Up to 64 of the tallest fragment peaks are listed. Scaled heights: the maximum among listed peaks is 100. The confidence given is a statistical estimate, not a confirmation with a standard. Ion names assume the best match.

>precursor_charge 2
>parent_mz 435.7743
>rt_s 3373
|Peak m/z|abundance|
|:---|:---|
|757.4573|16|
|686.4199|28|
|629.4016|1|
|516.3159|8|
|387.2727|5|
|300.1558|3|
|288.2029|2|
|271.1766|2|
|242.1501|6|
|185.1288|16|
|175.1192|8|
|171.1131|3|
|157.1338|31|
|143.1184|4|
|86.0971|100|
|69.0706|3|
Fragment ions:
86.0971 → imm L/I
157.1338 → a2
686.4199 → y6
757.4573 → y7
185.1288 → b2
175.1192 → y1
516.3159 → y4
242.1501 → b3
387.2727 → y3
143.1184 → internal GL-CO
171.1131 → internal GL
300.1558 → internal GLE
271.1766 → y2-NH3
288.2029 → y2
629.4016 → y5
Candidate peptides:
* IAGLEVLR 99%
Mods: none
Elemental formula: C39H71N11O11
Theoretical neutral mass: 869.5335 Da
Error: +0.7 ppm
Matched intensity: 99%
Bond coverage: 7 of 7
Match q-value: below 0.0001
Protein: Chaperone protein DnaK (dnaK_1, A0A4Y4B509)
Order not fixed by the main ion series: none

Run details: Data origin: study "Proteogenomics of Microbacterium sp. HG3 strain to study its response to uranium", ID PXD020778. The sample under study is from Microbacterium sp. Recorded for this sample: strain: HG3. enzyme=trypsin. Measured on Q Exactive HF.